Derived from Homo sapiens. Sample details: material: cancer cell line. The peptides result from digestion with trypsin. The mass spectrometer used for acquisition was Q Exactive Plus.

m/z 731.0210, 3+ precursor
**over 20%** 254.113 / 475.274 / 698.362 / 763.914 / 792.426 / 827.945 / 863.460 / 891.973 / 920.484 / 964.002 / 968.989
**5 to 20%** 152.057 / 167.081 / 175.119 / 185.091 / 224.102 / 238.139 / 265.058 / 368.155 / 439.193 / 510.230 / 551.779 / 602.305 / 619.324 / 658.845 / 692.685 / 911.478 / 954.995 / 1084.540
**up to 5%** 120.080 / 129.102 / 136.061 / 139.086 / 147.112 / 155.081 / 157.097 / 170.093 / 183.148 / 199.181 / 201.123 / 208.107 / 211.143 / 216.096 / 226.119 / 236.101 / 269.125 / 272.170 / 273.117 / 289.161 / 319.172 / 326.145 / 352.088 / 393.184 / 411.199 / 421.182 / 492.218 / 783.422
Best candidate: S[Phospho]PSGGAAGPLLTPSQSLDGSRR - 0.95 or SPS[Phospho]GGAAGPLLTPSQSLDGSRR - 0.05
Too few site-determining ions to place the modification firmly.
Modifications: phosphorylation on S1 | Chemical formula: C87H148N29O35P | Theoretical neutral mass: 2190.0430 Da | Precursor mass error: -0.8 ppm | Matched intensity: 86% | Bonds covered: 12 of 21 | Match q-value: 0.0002 | Protein match: BTB/POZ domain-containing protein KCTD12 (KCTD12, Q96CX2) | Neutral mass: 2190.041 Da
Annotation, taking the likeliest candidate: y1 175.12, y4 475.27, y4++ 238.14, y10++ 551.78, y11++ 602.31, y12++ 658.85, y14++ 763.91, y15++ 792.43, y16++ 827.95, y17++ 863.46, y18++ 891.97, y19++ 920.48, y20++ 964.00, b2 265.06, b3 352.09, y10-H2O 1084.54, y15-H2O++ 783.42, y19-H2O++ 911.48, y20-H2O++ 955.00, b2-H3PO4 167.08, b3-H3PO4 254.11, b5-H3PO4 368.16, b6-H3PO4 439.19, b7-H3PO4 510.23, prec-H3PO4+++ 698.36, GP internal 155.08, PS-CO internal 157.10, PL-CO internal 183.15, PS internal 185.09, SL internal 201.12, PL internal 211.14, SQ internal 216.10, AGP internal 226.12, SGGA internal 273.12